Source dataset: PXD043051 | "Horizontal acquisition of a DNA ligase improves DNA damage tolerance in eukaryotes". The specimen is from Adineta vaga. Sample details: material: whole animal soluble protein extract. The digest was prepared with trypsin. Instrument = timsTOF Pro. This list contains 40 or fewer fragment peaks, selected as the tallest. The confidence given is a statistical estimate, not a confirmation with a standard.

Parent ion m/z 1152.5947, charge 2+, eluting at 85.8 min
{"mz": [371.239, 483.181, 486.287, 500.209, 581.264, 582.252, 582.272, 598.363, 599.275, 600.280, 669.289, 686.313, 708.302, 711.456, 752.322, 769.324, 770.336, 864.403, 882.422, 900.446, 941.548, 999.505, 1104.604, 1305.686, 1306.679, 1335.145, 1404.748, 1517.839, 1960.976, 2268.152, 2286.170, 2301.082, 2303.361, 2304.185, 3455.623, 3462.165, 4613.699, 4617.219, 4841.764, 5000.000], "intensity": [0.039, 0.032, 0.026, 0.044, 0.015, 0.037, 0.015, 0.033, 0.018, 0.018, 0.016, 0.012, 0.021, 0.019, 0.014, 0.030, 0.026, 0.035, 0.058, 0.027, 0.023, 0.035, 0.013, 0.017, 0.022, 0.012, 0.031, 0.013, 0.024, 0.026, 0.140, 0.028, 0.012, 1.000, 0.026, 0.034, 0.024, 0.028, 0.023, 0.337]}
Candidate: QGNAEVSTLVNSYTEILNPVR
How sure: firm
Chemical formula: C99H162N28O35
Calculated monoisotopic mass: 2303.1757 Da
Error: -0.4 ppm
Share of listed intensity explained: 64%
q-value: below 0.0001
Peak annotations: [(2304.185, "precursor"), (882.422, "b9-H2O"), (500.209, "b5"), (371.239, "y3"), (582.252, "b6-NH3"), (999.505, "b10"), (598.363, "y5"), (483.181, "b5-NH3"), (1404.748, "y12"), (900.446, "b9"), (770.336, "b8-NH3"), (941.548, "y8"), (1306.679, "y11 13C"), (711.456, "y6"), (599.275, "b6"), (1305.686, "y11"), (669.289, "b7-NH3"), (581.264, "b6-H2O"), (1517.839, "y13"), (1104.604, "y9"), (686.313, "b7")]